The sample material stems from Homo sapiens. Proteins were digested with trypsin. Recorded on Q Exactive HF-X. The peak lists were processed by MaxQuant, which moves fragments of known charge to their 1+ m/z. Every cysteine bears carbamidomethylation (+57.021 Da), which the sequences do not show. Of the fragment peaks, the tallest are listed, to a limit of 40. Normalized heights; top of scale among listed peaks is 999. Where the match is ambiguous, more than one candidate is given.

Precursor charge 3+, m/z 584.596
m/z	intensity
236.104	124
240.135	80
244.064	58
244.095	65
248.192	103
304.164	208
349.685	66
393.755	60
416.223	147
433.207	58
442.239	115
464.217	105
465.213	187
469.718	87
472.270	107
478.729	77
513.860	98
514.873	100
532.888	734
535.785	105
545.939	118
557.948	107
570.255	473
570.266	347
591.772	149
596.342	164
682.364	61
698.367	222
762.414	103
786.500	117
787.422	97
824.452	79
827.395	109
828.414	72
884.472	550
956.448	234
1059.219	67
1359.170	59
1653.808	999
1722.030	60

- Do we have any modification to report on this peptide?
  Yes, it has phosphorylation on S2.

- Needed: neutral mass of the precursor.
  The expression (m/z − 1.00728) × 3 evaluates to 1750.766 Da.

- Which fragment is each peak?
  304.164: y2 +ER, 433.207: y3 +E, 570.266: y4 +H, 698.367: y5 +K, 349.685: y5(2+), 827.395: y6 +E, 956.448: y7 +E, 478.729: y7(2+), 570.255: b4, 591.772: b9(2+), 469.718: y7-H2O(2+), 472.270: b4-H3PO4

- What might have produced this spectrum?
  RS(+79.97)FVPEEEKHEER
Assignment confidence: 99%
Alternatives: n/a